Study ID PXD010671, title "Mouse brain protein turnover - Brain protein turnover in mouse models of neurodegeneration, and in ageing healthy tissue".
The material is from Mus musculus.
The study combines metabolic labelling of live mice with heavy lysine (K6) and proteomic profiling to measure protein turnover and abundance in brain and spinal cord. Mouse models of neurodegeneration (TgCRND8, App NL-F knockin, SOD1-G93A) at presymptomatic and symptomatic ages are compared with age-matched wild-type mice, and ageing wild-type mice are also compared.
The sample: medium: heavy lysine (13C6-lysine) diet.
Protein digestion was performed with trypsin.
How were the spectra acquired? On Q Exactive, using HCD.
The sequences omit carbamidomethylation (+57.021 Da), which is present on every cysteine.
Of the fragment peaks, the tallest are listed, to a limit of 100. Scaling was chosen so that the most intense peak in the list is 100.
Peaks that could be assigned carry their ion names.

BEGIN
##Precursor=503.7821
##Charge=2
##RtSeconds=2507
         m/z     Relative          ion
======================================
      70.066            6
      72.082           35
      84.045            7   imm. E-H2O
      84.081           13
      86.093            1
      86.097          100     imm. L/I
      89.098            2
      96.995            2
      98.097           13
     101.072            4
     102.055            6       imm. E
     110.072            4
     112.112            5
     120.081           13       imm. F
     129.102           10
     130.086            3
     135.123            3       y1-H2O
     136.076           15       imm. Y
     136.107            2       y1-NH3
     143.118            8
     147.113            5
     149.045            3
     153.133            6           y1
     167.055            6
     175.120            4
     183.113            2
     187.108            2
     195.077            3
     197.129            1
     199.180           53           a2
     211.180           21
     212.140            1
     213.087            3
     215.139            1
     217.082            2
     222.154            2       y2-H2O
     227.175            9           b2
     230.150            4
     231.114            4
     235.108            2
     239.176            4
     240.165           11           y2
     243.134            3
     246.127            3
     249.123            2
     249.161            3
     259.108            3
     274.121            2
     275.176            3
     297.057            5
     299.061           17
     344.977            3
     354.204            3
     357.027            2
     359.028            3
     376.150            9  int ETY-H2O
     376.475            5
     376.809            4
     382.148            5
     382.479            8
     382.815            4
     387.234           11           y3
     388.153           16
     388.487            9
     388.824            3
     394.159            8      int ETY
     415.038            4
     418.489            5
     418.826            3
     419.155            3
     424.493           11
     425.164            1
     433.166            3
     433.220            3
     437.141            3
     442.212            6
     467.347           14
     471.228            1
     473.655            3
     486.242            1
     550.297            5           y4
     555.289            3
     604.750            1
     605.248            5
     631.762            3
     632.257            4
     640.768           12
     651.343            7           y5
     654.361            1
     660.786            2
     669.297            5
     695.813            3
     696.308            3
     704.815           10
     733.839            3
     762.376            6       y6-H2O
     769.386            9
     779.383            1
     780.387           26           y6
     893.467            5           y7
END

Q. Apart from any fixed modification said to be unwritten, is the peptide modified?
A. Yes, the peptide has a heavy SILAC label on K8.

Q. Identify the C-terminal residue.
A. K, that is, lysine.

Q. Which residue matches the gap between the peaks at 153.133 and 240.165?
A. Gap of 87.032 observed, consistent with residue mass 87.032 for serine (S).

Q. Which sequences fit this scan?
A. {"LIETYFSK[+6.0201]": "firm, 99%"}